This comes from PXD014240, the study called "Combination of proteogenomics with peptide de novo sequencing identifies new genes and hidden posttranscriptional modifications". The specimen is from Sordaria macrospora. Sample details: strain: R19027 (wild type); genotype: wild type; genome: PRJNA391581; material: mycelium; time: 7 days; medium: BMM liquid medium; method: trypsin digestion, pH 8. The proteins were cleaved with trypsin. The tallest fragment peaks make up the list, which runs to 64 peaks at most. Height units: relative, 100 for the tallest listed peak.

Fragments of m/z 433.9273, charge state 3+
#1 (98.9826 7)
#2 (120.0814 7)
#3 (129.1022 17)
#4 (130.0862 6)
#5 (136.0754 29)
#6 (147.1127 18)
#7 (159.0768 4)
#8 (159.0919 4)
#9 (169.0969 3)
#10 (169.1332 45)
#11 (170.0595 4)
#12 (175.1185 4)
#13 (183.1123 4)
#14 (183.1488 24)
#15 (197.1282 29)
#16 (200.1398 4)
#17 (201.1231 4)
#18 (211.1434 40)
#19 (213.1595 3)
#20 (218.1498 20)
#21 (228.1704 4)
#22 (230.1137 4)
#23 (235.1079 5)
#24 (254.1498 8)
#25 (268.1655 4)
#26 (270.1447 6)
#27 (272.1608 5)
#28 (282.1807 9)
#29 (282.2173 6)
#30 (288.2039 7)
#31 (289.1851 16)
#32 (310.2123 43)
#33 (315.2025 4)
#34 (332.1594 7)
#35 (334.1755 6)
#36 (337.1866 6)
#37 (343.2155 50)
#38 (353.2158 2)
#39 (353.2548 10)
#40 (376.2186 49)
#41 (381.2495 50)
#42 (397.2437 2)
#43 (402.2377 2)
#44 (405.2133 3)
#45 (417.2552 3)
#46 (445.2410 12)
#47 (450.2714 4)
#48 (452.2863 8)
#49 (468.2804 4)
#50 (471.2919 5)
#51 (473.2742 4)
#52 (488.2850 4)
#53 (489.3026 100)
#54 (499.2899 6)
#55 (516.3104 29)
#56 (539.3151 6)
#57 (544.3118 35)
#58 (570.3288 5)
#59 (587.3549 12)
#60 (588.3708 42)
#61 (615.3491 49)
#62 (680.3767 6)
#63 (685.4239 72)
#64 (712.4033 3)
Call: PLVAYAPVISAAK
Probability: 99%
Modifications: none | Molecular formula: C62H102N14O16 | Calculated monoisotopic mass: 1298.7598 Da | Matched intensity: 84% | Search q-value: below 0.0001 | Protein: Tubulin alpha chain (SMACR_08161, A0A8S8ZBB6) | Neutral mass: 1298.760 Da | Termini: one end was not made by the enzyme
Assigned peaks:
#1 (98.9826 7) [none]
#2 (120.0814 7) [none]
#3 (129.1022 17) [y1-H2O]
#4 (130.0862 6) [y1-NH3]
#5 (136.0754 29) [imm. Y]
#6 (147.1127 18) [y1]
#7 (159.0768 4) [int SA]
#8 (159.0919 4) [none]
#9 (169.0969 3) [int AP]
#10 (169.1332 45) [int PV-CO]
#11 (170.0595 4) [none]
#12 (175.1185 4) [none]
#13 (183.1123 4) [none]
#14 (183.1488 24) [a2]
#15 (197.1282 29) [int PV]
#16 (200.1398 4) [y2-H2O]
#17 (201.1231 4) [y2-NH3]
#18 (211.1434 40) [b2]
#19 (213.1595 3) [int LV]
#20 (218.1498 20) [y2]
#21 (228.1704 4) [none]
#22 (230.1137 4) [int SAA]
#23 (235.1079 5) [int AY]
#24 (254.1498 8) [none]
#25 (268.1655 4) [int APV]
#26 (270.1447 6) [none]
#27 (272.1608 5) [y3-NH3]
#28 (282.1807 9) [none]
#29 (282.2173 6) [a3]
#30 (288.2039 7) [none]
#31 (289.1851 16) [y3]
#32 (310.2123 43) [b3]
#33 (315.2025 4) [none]
#34 (332.1594 7) [int YAP]
#35 (334.1755 6) [int VAY]
#36 (337.1866 6) [none]
#37 (343.2155 50) [y7^2]
#38 (353.2158 2) [none]
#39 (353.2548 10) [a4]
#40 (376.2186 49) [y4]
#41 (381.2495 50) [b4]
#42 (397.2437 2) [int PVIS]
#43 (402.2377 2) [none]
#44 (405.2133 3) [int VAYA]
#45 (417.2552 3) [none]
#46 (445.2410 12) [none]
#47 (450.2714 4) [none]
#48 (452.2863 8) [none]
#49 (468.2804 4) [int PVISA]
#50 (471.2919 5) [y5-H2O]
#51 (473.2742 4) [none]
#52 (488.2850 4) [none]
#53 (489.3026 100) [y5]
#54 (499.2899 6) [none]
#55 (516.3104 29) [none]
#56 (539.3151 6) [int PVISAA]
#57 (544.3118 35) [b5]
#58 (570.3288 5) [none]
#59 (587.3549 12) [a6]
#60 (588.3708 42) [y6]
#61 (615.3491 49) [b6]
#62 (680.3767 6) [none]
#63 (685.4239 72) [y7]
#64 (712.4033 3) [b7]